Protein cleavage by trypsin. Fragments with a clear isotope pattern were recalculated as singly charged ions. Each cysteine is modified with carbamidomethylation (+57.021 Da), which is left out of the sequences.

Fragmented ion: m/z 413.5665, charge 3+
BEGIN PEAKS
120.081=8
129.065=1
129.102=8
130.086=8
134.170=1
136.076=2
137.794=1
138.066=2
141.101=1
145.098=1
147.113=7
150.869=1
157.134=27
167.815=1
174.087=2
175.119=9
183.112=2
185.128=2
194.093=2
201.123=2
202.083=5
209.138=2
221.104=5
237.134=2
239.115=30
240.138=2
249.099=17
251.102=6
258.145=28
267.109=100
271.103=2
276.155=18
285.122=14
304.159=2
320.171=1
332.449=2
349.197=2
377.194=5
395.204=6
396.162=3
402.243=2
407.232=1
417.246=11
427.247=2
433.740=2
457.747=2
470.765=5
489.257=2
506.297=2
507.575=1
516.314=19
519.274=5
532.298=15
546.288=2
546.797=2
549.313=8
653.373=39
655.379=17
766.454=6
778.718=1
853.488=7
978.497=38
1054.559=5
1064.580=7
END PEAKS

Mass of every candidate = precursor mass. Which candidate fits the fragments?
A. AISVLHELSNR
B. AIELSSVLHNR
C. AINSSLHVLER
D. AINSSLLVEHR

Answer: C
Matched b and y ions stand at 4 for A, 5 for B, 12 for C and 9 for D.

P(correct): 99%
Ion assignments: y5 653.373, a2 157.134, y4 516.314, y3 417.246, y1 175.119, b10 1064.580, y7 853.488, y6 766.454, y8++ 470.765, y9-NH3++ 519.274, y9 1054.559, b2 185.128, y7++ 427.247, y2 304.159